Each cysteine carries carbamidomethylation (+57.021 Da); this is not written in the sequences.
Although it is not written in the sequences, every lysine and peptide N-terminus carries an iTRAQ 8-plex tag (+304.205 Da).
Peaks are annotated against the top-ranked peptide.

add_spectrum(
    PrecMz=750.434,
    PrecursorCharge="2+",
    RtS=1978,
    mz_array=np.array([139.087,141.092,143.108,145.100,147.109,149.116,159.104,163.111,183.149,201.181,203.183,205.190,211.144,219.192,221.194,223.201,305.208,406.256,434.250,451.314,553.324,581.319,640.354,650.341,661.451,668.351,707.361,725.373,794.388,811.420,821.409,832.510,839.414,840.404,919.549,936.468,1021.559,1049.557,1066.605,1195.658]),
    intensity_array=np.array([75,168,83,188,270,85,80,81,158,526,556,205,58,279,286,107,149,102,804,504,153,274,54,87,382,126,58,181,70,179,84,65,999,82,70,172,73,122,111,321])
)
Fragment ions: 451.31 (y1 +K); 661.45 (y3 +PI); 832.51 (y5 +GN); 919.55 (y6 +S); 1066.61 (y7 +F); 434.25 (b1 +E); 581.32 (b2 +F); 668.35 (b3 +S); 725.37 (b4 +G); 839.41 (b5 +N); 936.47 (b6 +P); 1049.56 (b7 +I); 650.34 (b3-H2O); 707.36 (b4-H2O); 821.41 (b5-H2O); 406.26 (a1); 553.32 (a2); 640.35 (a3); 811.42 (a5); 1021.56 (a7); 183.15 (internal PI-CO); 211.14 (internal PI); 305.21 (cleaved tag)
Candidate: EFSGNPIK (confident)
Chemical formula: C54[13C]14H110N16[15N]2O19; Monoisotopic mass: 1498.8605 Da; Matched intensity: 59%; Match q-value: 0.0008; Order not fixed by the main ion series: none

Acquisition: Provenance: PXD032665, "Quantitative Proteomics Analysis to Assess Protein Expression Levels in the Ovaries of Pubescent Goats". Sample species: Capra hircus. Conditions of this sample: strain: Anhui white goat; material: ovary; itraq mix: prepubertal and pubertal ovaries. The proteins underwent trypsin digestion. Analysis was carried out on Q Exactive HF.